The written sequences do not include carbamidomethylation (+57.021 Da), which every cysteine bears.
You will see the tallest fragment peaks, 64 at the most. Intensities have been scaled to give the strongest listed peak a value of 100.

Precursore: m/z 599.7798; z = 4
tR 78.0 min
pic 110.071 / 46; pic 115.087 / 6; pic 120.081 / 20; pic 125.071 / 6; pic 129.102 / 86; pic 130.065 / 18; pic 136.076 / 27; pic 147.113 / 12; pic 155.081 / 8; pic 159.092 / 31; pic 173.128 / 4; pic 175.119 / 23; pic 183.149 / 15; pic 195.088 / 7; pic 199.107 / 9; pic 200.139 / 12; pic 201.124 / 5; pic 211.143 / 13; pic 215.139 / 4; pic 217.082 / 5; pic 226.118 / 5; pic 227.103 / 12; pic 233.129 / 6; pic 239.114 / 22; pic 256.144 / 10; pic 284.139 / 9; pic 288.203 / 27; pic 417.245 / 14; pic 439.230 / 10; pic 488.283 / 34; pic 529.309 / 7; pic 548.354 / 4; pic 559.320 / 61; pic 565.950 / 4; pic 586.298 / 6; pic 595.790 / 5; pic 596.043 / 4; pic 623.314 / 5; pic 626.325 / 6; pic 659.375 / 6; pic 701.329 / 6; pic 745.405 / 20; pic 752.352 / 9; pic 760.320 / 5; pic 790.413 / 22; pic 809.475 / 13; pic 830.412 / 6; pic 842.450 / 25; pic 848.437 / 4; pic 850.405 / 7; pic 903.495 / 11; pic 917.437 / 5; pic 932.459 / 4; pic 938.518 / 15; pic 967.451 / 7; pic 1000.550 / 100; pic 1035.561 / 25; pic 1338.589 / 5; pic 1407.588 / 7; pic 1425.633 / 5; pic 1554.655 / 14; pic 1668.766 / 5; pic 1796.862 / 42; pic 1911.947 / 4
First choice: HTTVFDNTNGHNSEPWAAELR
Match probability: 0.99
Other possibilities: none
Molecular formula: C103H150N32O35; Intensity explained: 37%; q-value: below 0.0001; Protein: Melanotransferrin (MELTF, P08582); Residues: 575-595; Taxon: Homo sapiens; Observed mass: 2395.090 Da; Order not fixed by the main ion series: H1-T2, T3-V4, N7-N12, S13-E14
Peak assignments: y1 = 175.119; y2 = 288.203; y3 = 417.245; y4 = 488.283; y5 = 559.320; y6 = 745.405; y7 = 842.450; b2 = 239.114; b4 = 439.230; b5 = 586.298; b6 = 701.329; b12 = 1338.589; b14 = 1554.655; imm H = 110.071; imm F = 120.081; imm W = 159.092

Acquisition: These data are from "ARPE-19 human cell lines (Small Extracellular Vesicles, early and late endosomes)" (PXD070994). Organism(s): Homo sapiens. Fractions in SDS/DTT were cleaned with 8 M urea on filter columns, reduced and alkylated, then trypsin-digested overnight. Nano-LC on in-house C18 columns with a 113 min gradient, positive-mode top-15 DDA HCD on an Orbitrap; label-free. Experimental condition: strain: ARPE-19; material: late endosomes; genotype: wild type. Digestion was done with trypsin. Note that the instrument was Q Exactive HF.